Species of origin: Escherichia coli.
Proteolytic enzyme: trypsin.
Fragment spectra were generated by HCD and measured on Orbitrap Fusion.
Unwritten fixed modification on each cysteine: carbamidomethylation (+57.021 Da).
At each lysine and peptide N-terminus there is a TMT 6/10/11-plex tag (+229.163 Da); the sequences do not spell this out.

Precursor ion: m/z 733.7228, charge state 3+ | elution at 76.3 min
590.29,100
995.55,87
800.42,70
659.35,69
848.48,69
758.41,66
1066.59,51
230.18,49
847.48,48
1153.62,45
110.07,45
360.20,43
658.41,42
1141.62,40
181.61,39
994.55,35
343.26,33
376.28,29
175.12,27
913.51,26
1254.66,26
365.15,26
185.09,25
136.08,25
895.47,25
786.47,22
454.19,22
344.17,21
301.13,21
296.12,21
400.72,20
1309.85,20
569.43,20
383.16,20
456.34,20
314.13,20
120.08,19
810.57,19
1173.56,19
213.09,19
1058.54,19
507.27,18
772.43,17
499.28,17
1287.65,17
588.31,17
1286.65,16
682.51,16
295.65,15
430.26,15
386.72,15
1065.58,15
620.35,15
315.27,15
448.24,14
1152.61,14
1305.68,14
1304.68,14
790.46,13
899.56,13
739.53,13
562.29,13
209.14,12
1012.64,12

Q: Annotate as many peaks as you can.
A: 175.12 y(1)+ +R; 360.20 y(3)+ +NA; 588.31 y(5)+ +LD; 659.35 y(6)+ +A; 758.41 y(7)+ +V; 895.47 y(8)+ +H; 448.24 y(8)++; 1058.54 y(9)+ +Y; 1173.56 y(10)+ +D; 1286.65 y(11)+ +L; 590.29 b(3)+ +EAC; 800.42 b(5)+ +PL; 913.51 b(6)+ +I; 1141.62 b(8)+ +LD; 1304.68 b(9)+ +Y; 110.07 immonium H; 136.08 immonium Y; 1287.65 y(11)+ isotope; 1305.68 b(9)+ isotope

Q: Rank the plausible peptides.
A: EACPLILDYHVALDNAR
Confidence: very strong
Other possibilities: none close

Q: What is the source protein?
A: Adenylosuccinate synthetase (purA, P0A7D6), residues 102 to 118.